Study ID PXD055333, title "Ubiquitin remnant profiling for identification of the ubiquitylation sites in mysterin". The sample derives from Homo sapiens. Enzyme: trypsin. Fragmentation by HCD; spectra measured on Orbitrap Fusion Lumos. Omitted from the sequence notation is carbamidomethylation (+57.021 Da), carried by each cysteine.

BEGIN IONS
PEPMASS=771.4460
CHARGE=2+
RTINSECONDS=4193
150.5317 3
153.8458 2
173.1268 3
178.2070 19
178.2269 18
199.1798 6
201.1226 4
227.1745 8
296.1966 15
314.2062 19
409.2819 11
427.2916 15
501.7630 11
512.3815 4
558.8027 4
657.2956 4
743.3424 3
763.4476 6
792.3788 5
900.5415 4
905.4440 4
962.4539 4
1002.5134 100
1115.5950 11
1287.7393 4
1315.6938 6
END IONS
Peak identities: {"y5+": 792.3788, "y7+ +PL": 1002.5134, "y7++": 501.7630, "y8+ +L": 1115.5950, "y10+ +SL": 1315.6938, "b2+ +LL": 227.1745, "b3+ +S": 314.2062, "b4+ +L": 427.2916, "b3-H2O+": 296.1966, "b4-H2O+": 409.2819, "a2+": 199.1798, "int LS-CO": 173.1268, "int LS": 201.1226}
Peptide: LLSLLPLSCQK(gg)R [90%]
Calculated monoisotopic mass: 1540.8759 Da; Error: +1.0 ppm; Share of listed intensity explained: 73%; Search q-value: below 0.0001; Species: Homo sapiens; Residues the ladder does not order: P6-L7, S8-R12